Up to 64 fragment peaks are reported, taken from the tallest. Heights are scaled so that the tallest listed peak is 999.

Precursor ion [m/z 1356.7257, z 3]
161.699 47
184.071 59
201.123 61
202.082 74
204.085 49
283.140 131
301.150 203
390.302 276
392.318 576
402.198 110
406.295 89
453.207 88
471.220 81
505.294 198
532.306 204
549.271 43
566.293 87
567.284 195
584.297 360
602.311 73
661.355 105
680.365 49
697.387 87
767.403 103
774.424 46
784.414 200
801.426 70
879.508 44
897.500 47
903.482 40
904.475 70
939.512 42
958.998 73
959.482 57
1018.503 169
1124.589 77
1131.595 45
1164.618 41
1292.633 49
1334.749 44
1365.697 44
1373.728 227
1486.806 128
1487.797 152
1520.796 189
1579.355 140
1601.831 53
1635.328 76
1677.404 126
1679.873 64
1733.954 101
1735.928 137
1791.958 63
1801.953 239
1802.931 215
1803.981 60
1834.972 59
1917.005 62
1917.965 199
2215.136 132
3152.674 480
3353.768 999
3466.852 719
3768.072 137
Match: NSVTSLLSIINDLLEQLGQLDTVDLNKLN[+0.9840]EIEGTLNK, probability 0.95
Mods: deamidation on N29; Intensity explained: 61%; Bond coverage: 19 of 36; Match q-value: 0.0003; Protein match: Laminin subunit gamma-1 (LAMC1, P11047); Position in protein: 1508-1544; Organism: Homo sapiens; Neutral mass: 4067.155 Da
Ions assigned:
m/z 184.071: b2-H2O
m/z 201.123: internal-VT
m/z 202.082: b2
m/z 283.140: b3-H2O
m/z 301.150: b3
m/z 402.198: b4
m/z 471.220: b5-H2O
m/z 532.306: y5
m/z 566.293: y10^2
m/z 584.297: b6-H2O
m/z 602.311: b6
m/z 661.355: y6
m/z 697.387: b7-H2O
m/z 774.424: y7
m/z 784.414: b8-H2O
m/z 801.426: y14^2
m/z 897.500: b9-H2O
m/z 903.482: y8
m/z 958.998: y17^2
m/z 1018.503: y9
m/z 1131.595: y10
m/z 1164.618: y21^2
m/z 1373.728: y12
m/z 1486.806: y13
m/z 1487.797: y13 iso1
m/z 1520.796: y27^2
m/z 1601.831: y14
m/z 1677.404: y30^2
m/z 1733.954: y31^2
m/z 1801.953: y16
m/z 1917.005: y17
m/z 2215.136: y20
m/z 3353.768: y30
m/z 3466.852: y31
m/z 3768.072: y34

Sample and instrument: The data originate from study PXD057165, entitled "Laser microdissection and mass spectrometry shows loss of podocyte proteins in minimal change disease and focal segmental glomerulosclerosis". Sample: Homo sapiens. The sample: material: kidney glomeruli (laser-microdissected, FFPE biopsy); clinical group: membranous nephropathy. The peptides result from digestion with trypsin. Source instrument: Q Exactive.